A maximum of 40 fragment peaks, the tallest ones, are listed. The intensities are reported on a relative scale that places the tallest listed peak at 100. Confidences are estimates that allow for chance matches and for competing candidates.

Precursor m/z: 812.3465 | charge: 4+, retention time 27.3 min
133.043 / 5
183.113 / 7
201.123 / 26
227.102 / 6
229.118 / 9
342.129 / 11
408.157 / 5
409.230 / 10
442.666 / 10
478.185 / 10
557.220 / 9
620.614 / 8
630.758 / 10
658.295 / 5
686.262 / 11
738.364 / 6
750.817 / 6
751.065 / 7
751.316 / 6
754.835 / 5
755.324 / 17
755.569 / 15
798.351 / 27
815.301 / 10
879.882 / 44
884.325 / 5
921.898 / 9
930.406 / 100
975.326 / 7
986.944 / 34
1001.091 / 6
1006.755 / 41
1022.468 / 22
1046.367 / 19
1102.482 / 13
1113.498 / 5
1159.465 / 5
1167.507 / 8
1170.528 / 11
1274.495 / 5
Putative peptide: EVPEDSQEEC(cam)AITYSNSHGPYDSNQPHR (confidence 90%)
PTMs: carbamidomethylation on C10 | Theoretical neutral mass: 3245.3592 Da | Mass error: -0.7 ppm | Share of listed intensity explained: 78% | Measured neutral mass: 3245.357 Da | Residues whose order the peaks leave open: E1-V2, P3-E9, N16-H18, P20-D22, S23-Q25, P26-R28
Peak assignments:
133.043 / 5 = immonium C(cam)
183.113 / 7 = ?
201.123 / 26 = a(2)+
227.102 / 6 = internal PE
229.118 / 9 = b(2)+
342.129 / 11 = internal PED
408.157 / 5 = ?
409.230 / 10 = y(3)+
442.666 / 10 = ?
478.185 / 10 = ?
557.220 / 9 = internal PEDSQ
620.614 / 8 = ?
630.758 / 10 = ?
658.295 / 5 = y(17)+++
686.262 / 11 = internal PEDSQE
738.364 / 6 = y(6)+
750.817 / 6 = ?
751.065 / 7 = ?
751.316 / 6 = ?
754.835 / 5 = y(13)++
755.324 / 17 = y(26)++++
755.569 / 15 = y(26)++++ iso1
798.351 / 27 = y(14)++
815.301 / 10 = ?
879.882 / 44 = y(15)++
884.325 / 5 = ?
921.898 / 9 = y(16)-NH3++
930.406 / 100 = y(16)++
975.326 / 7 = ?
986.944 / 34 = y(17)++
1001.091 / 6 = ?
1006.755 / 41 = y(26)+++
1022.468 / 22 = y(18)++
1046.367 / 19 = ?
1102.482 / 13 = y(19)++
1113.498 / 5 = y(9)+
1159.465 / 5 = ?
1167.507 / 8 = ?
1170.528 / 11 = y(10)+
1274.495 / 5 = b(11)+

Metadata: Sample details: run type: standard. Fragmented using HCD. The peptides are synthetic standards.